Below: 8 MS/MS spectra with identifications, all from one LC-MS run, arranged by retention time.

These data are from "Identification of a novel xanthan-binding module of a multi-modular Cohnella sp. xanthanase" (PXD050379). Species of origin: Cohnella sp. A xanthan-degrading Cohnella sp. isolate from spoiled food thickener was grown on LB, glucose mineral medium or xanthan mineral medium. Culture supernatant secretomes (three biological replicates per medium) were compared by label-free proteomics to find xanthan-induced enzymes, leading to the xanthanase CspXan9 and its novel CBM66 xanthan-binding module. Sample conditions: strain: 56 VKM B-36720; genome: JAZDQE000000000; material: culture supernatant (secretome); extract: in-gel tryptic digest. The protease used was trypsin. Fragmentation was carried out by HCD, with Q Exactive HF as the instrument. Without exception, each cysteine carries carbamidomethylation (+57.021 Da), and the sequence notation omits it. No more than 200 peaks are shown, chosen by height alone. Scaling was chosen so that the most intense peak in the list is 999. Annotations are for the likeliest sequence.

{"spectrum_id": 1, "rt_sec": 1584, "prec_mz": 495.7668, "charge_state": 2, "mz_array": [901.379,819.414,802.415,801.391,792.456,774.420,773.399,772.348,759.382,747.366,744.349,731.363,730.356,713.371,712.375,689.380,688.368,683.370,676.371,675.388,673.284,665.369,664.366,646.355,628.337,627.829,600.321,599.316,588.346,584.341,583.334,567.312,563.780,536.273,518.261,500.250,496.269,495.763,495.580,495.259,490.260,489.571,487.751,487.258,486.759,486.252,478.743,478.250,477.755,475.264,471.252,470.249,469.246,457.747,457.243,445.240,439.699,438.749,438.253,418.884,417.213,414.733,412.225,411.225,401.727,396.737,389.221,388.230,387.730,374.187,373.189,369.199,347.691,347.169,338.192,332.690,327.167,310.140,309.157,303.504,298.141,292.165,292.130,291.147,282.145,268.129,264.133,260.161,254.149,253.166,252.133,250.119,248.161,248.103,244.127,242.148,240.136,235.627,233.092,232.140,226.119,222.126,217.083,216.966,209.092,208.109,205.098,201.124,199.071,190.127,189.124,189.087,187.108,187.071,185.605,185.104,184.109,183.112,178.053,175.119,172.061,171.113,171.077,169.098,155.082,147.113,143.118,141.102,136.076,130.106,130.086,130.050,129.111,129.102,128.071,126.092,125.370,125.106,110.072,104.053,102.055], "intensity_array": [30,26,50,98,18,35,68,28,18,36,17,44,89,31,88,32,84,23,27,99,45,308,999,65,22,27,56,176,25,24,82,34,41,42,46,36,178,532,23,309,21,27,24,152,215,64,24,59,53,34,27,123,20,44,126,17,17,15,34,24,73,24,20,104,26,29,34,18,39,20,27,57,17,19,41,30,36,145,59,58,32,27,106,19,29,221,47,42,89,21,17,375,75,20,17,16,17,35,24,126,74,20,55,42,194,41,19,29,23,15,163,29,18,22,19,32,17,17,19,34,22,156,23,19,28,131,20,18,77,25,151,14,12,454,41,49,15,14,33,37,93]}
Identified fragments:
| m/z | ion |
|---|---|
| 175.12 | y1 +R |
| 232.14 | y2 +G |
| 347.17 | y3 +D |
| 475.26 | y4 +K |
| 588.35 | y5 +L |
| 675.39 | y6 +S |
| 338.19 | y6^2 |
| 387.73 | y7^2 +V |
| 438.25 | y8^2 +T |
| 217.08 | b2 +DT |
| 759.38 | b7 |
| 457.24 | y4-H2O |
| 199.07 | b2-H2O |
| 298.14 | b3-H2O |
| 189.09 | a2 |
| 486.76 | prec-H2O^2 |
| 495.76 | prec^2 |
| 388.23 | y7^2 M+1 |
| 487.26 | prec-H2O^2 M+1 |
| 496.27 | prec^2 M+1 |
Match: DTVSLKDGR (highly likely, 90%)
Modified residues: none; Calculated monoisotopic mass: 989.5142 Da; Measured neutral mass: 989.519 Da; Order not shown by the fragments: none

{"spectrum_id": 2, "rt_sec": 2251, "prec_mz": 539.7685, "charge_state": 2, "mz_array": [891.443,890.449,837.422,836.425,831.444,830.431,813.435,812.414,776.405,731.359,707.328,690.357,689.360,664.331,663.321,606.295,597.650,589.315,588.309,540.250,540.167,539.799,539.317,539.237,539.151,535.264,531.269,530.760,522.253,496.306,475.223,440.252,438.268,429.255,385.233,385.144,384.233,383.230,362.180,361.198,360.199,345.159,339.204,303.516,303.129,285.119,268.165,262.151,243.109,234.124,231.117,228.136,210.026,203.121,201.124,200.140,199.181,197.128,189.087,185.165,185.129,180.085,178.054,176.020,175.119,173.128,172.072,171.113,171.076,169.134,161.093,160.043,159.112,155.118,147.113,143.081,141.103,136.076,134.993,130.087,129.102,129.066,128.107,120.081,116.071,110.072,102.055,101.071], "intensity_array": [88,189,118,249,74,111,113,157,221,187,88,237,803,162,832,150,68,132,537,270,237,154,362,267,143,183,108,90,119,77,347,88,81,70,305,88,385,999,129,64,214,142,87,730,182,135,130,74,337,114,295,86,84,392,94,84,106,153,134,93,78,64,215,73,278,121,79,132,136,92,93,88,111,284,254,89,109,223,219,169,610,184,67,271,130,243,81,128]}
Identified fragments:
| m/z | ion |
|---|---|
| 175.12 | y1 +R |
| 360.20 | y3 +AN |
| 475.22 | y4 +D |
| 588.31 | y5 +L |
| 689.36 | y6 +T |
| 836.43 | y7 +F |
| 129.07 | b2 +AG |
| 243.11 | b3 +N |
| 101.07 | a2 |
| 530.76 | prec-H2O^2 |
| 120.08 | F immonium |
| 589.32 | y5 M+1 |
| 837.42 | y7 M+1 |
Match: AGNFTLDANR (almost certain, 99%)
Modified residues: none; Calculated monoisotopic mass: 1077.5203 Da; Measured neutral mass: 1077.522 Da; Order not shown by the fragments: A1-G2, A8-N9

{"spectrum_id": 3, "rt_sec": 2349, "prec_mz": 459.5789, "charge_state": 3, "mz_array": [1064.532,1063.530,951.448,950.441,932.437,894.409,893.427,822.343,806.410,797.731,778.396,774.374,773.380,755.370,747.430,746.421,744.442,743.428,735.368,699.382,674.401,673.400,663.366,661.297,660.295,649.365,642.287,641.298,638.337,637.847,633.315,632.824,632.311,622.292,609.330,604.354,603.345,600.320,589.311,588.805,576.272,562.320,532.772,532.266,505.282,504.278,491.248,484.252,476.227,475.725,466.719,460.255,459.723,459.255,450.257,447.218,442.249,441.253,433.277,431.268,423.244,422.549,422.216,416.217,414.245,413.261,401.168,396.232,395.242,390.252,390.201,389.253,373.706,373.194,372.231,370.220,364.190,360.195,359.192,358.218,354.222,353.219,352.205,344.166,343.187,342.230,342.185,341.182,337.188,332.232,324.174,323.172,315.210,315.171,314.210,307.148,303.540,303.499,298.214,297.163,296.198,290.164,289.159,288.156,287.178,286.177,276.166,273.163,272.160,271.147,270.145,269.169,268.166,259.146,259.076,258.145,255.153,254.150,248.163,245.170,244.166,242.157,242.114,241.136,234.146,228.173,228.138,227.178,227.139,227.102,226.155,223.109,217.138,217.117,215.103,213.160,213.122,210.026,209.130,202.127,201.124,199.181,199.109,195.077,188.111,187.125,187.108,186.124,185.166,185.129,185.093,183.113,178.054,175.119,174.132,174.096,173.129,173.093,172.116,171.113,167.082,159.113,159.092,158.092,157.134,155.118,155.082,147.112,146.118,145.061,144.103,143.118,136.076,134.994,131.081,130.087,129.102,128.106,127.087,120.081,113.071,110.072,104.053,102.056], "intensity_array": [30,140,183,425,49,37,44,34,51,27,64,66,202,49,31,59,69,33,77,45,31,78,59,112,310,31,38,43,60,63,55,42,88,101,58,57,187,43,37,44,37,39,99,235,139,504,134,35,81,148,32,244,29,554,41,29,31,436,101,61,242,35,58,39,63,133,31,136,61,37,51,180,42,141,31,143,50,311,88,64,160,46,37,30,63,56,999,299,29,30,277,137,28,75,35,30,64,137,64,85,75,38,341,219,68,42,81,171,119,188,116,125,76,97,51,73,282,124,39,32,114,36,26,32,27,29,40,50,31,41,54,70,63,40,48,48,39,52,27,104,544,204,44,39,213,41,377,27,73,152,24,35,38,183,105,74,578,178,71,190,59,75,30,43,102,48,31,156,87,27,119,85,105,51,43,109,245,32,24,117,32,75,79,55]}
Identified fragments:
| m/z | ion |
|---|---|
| 147.11 | y1 +K |
| 332.23 | y3 +GK |
| 433.28 | y4 +T |
| 562.32 | y5 +E |
| 663.37 | y6 +T |
| 778.40 | y7 +D |
| 893.43 | y8 +D |
| 447.22 | y8^2 |
| 950.44 | y9 +G |
| 475.73 | y9^2 |
| 1063.53 | y10 +I |
| 532.27 | y10^2 |
| 588.81 | y11^2 +I |
| 201.12 | b2 +LS |
| 314.21 | b3 +I |
| 129.10 | y1-H2O |
| 130.09 | y1-NH3 |
| 932.44 | y9-H2O |
| 466.72 | y9-H2O^2 |
| 183.11 | b2-H2O |
| 296.20 | b3-H2O |
| 173.13 | a2 |
| 102.06 | E immonium |
| 174.13 | a2 M+1 |
| 202.13 | b2 M+1 |
| 476.23 | y9^2 M+1 |
| 532.77 | y10^2 M+1 |
| 589.31 | y11^2 M+1 |
| 951.45 | y9 M+1 |
| 1064.53 | y10 M+1 |
Match: LSIIGDDTETGKK (highly likely, 90%)
Modified residues: none; Calculated monoisotopic mass: 1375.7195 Da; Measured neutral mass: 1375.715 Da; Order not shown by the fragments: L1-S2, G11-K12

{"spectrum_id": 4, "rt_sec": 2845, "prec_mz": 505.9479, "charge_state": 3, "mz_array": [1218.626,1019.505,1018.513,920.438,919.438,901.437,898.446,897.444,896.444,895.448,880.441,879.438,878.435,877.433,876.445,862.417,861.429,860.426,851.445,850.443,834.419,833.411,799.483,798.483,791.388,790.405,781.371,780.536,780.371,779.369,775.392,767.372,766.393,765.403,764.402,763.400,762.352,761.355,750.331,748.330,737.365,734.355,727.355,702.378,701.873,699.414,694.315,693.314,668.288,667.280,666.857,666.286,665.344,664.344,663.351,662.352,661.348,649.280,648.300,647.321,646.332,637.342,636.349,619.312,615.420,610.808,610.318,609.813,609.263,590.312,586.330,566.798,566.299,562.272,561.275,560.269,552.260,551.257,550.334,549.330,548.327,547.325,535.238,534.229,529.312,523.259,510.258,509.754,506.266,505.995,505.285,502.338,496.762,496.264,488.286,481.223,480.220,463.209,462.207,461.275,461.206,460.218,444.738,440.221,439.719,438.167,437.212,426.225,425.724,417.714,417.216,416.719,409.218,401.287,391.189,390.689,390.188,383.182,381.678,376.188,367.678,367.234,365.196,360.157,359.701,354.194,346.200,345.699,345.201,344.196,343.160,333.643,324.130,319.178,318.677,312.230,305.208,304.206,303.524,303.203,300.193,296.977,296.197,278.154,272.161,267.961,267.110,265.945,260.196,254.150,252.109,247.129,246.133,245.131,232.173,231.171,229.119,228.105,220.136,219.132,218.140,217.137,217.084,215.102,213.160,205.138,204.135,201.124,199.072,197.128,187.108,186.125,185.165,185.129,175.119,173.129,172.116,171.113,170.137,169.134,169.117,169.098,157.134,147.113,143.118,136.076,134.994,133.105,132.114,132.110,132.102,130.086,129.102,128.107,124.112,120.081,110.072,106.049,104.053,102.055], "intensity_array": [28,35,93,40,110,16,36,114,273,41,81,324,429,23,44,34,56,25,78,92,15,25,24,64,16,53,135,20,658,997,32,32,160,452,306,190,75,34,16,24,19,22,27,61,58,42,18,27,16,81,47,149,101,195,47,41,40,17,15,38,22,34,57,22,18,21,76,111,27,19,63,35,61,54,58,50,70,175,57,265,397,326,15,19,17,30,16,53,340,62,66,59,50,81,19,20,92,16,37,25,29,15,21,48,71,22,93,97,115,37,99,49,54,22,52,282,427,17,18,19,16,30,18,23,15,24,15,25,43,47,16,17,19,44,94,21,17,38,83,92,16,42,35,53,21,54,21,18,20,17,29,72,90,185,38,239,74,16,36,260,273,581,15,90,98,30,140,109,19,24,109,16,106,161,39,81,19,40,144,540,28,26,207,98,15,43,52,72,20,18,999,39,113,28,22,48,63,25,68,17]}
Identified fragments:
| m/z | ion |
|---|---|
| 147.11 | y1 +K |
| 204.14 | y2 +G |
| 461.28 | y4 +KE |
| 590.31 | y5 +E |
| 661.35 | y6 +A |
| 790.41 | y7 +E |
| 919.44 | y8 +E |
| 460.22 | y8^2 |
| 1018.51 | y9 +V |
| 509.75 | y9^2 |
| 566.30 | y10^2 +I |
| 1218.63 | y11 +S |
| 609.81 | y11^2 |
| 701.87 | y13^2 +AI |
| 185.13 | b2 +IA |
| 129.10 | y1-H2O |
| 130.09 | y1-NH3 |
| 186.13 | y2-H2O |
| 187.11 | y2-NH3 |
| 901.44 | y8-H2O |
| 367.23 | b4-H2O |
| 157.13 | a2 |
| 102.06 | E immonium |
| 205.14 | y2 M+1 |
| 510.26 | y9^2 M+1 |
| 566.80 | y10^2 M+1 |
| 610.32 | y11^2 M+1 |
| 702.38 | y13^2 M+1 |
| 920.44 | y8 M+1 |
Match: IAISIVEEAEKEGK (highly likely, 90%)
Modified residues: none; Calculated monoisotopic mass: 1514.8192 Da; Measured neutral mass: 1514.822 Da; Order not shown by the fragments: K11-E12

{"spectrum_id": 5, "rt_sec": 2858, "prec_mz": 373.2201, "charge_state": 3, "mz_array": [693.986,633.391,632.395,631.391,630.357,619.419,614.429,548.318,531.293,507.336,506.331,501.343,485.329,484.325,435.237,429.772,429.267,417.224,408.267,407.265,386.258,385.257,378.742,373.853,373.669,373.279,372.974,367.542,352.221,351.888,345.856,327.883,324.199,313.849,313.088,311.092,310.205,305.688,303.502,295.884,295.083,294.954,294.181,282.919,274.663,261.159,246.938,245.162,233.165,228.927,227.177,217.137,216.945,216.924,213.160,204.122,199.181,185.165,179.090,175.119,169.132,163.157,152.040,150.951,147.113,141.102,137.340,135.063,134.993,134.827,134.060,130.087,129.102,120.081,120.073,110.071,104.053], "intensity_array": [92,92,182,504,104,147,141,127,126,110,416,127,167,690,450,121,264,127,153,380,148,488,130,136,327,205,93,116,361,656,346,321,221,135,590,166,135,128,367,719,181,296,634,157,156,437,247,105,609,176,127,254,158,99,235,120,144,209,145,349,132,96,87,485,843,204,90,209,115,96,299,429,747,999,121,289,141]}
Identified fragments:
| m/z | ion |
|---|---|
| 147.11 | y1 +K |
| 294.18 | y2 +F |
| 407.27 | y3 +L |
| 506.33 | y4 +V |
| 619.42 | y5 +I |
| 378.74 | y6^2 +H |
| 429.27 | y7^2 +T |
| 129.10 | y1-H2O |
| 130.09 | y1-NH3 |
| 435.24 | b4-CH4SO |
| 548.32 | b5-CH4SO |
| 351.89 | prec-CH4SO^3 |
| 367.54 | prec-NH3^3 |
| 104.05 | M immonium |
| 110.07 | H immonium |
| 120.08 | F immonium |
| 352.22 | prec-CH4SO^3 M+1 |
| 408.27 | y3 M+1 |
| 429.77 | y7^2 M+1 |
| 507.34 | y4 M+1 |
Match: M(ox)LTHIVLFK (almost certain, 99%)
Modified residues: oxidation on M1; Calculated monoisotopic mass: 1116.6365 Da; Measured neutral mass: 1116.638 Da; Order not shown by the fragments: M1-L2

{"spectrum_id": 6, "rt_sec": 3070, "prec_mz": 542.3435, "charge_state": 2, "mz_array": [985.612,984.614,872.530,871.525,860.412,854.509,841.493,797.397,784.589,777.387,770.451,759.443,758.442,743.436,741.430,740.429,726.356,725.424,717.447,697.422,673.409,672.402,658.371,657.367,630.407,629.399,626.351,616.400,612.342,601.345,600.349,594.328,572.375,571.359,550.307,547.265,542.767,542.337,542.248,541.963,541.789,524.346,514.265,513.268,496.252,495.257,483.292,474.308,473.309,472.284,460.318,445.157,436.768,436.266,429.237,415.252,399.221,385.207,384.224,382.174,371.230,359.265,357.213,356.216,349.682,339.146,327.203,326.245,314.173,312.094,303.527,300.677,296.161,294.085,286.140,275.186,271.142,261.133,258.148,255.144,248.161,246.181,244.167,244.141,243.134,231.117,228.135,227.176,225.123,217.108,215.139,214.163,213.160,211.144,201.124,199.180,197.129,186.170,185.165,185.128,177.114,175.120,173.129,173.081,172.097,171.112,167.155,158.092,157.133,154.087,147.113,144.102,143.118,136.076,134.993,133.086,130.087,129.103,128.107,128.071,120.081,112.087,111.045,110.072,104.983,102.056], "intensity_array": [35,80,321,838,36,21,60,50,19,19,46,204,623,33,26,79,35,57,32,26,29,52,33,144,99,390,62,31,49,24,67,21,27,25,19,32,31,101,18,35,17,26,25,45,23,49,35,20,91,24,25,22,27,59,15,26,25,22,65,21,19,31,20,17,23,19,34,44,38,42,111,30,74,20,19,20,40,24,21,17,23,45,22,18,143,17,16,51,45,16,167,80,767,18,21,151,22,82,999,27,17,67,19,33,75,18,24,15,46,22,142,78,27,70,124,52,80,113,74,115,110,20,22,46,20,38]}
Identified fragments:
| m/z | ion |
|---|---|
| 147.11 | y1 +K |
| 246.18 | y2 +V |
| 359.27 | y3 +L |
| 473.31 | y4 +N |
| 572.38 | y5 +V |
| 629.40 | y6 +G |
| 758.44 | y7 +E |
| 871.53 | y8 +I |
| 436.27 | y8^2 |
| 984.61 | y9 +L |
| 213.16 | b2 +VL |
| 326.25 | b3 +I |
| 725.42 | b7 |
| 129.10 | y1-H2O |
| 130.09 | y1-NH3 |
| 740.43 | y7-H2O |
| 185.17 | a2 |
| 697.42 | a7 |
| 199.18 | int. LI-CO |
| 215.14 | int. IE-CO |
| 225.12 | int. IE-H2O |
| 227.18 | int. LI |
| 228.14 | int. NL |
| 243.13 | int. IE |
| 271.14 | int. GVN |
| 286.14 | int. EGV |
| 327.20 | int. VNL |
| 356.22 | int. LIE |
| 384.22 | int. GVNL |
| 399.22 | int. IEGV |
| 102.06 | E immonium |
| 186.17 | a2 M+1 |
| 214.16 | b2 M+1 |
| 436.77 | y8^2 M+1 |
| 474.31 | y4 M+1 |
| 630.41 | y6 M+1 |
| 741.43 | y7-H2O M+1 |
| 759.44 | y7 M+1 |
| 872.53 | y8 M+1 |
| 985.61 | y9 M+1 |
Match: VLIEGVNLVK (almost certain, 99%)
Modified residues: none; Calculated monoisotopic mass: 1082.6699 Da; Measured neutral mass: 1082.672 Da; Order not shown by the fragments: none

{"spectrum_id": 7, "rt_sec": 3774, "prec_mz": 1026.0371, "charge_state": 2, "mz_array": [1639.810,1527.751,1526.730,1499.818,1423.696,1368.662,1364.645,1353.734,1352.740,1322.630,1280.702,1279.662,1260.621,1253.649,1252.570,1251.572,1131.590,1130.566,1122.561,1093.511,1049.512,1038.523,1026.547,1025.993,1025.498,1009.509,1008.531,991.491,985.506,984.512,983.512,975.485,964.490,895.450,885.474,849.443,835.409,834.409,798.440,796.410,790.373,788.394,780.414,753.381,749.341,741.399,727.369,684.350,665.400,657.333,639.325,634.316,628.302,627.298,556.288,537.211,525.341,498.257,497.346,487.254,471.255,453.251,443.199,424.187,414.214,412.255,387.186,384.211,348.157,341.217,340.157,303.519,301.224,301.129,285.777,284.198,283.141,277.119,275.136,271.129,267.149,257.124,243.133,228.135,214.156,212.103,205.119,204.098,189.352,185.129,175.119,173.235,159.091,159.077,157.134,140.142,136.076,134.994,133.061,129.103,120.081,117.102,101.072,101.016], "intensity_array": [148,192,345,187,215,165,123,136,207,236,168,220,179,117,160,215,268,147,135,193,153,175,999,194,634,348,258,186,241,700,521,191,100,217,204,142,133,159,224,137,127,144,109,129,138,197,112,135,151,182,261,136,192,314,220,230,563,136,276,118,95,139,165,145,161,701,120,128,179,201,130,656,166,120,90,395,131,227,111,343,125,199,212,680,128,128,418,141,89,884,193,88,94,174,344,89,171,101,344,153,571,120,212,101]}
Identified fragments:
| m/z | ion |
|---|---|
| 205.12 | y2 +SV |
| 1038.52 | y9 |
| 1253.65 | y11 +SK |
| 1368.66 | y12 +D |
| 1526.73 | y14 +SA |
| 1639.81 | y15 +L |
| 185.13 | b2 +AI |
| 284.20 | b3 +V |
| 412.26 | b4 +Q |
| 525.34 | b5 +L |
| 798.44 | b8 +SAD |
| 885.47 | b9 +S |
| 1352.74 | b13 |
| 1499.82 | b14 +F |
| 387.19 | y4-H2O |
| 665.40 | b7-H2O |
| 780.41 | b8-H2O |
| 741.40 | b14-H2O^2 |
| 157.13 | a2 |
| 497.35 | a5 |
| 341.22 | int. IVQ |
| 348.16 | int. FEA |
| 424.19 | int. EFF |
| 487.25 | int. PLEF |
| 101.07 | Q immonium |
| 120.08 | F immonium |
| 1353.73 | b13 M+1 |
Match: AIVQLSADSKPLEFFEASV (almost certain, 99%)
Modified residues: none; Calculated monoisotopic mass: 2050.0623 Da; Measured neutral mass: 2050.060 Da; Order not shown by the fragments: A1-I2, S6-A7, P11-E13, F15-A17, S18-V19

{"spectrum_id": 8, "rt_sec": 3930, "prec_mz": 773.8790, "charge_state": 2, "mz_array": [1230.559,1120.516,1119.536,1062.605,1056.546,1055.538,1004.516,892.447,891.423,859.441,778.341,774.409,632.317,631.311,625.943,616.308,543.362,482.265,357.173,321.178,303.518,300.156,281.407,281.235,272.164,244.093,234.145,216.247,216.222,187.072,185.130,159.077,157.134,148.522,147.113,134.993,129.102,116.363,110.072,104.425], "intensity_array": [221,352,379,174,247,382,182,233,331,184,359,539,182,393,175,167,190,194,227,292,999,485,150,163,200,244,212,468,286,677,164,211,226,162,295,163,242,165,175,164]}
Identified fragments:
| m/z | ion |
|---|---|
| 147.11 | y1 +K |
| 234.15 | y2 +S |
| 321.18 | y3 +S |
| 631.31 | y5 +FY |
| 778.34 | y6 +M(ox) |
| 891.42 | y7 +L |
| 1004.52 | y8 +L |
| 1119.54 | y9 +D |
| 187.07 | b2 +DA |
| 300.16 | b3 +L |
| 129.10 | y1-H2O |
| 1055.54 | y9-CH4SO |
| 1230.56 | y10-NH3 |
| 159.08 | a2 |
| 272.16 | a3 |
| 157.13 | int. AL-CO |
| 185.13 | int. AL |
| 244.09 | int. QD |
| 632.32 | y5 M+1 |
| 1056.55 | y9-CH4SO M+1 |
Match: DALQDLLM(ox)FYSSK (almost certain, 99%)
Modified residues: oxidation on M8; Calculated monoisotopic mass: 1545.7385 Da; Measured neutral mass: 1545.743 Da; Order not shown by the fragments: D1-A2, F9-Y10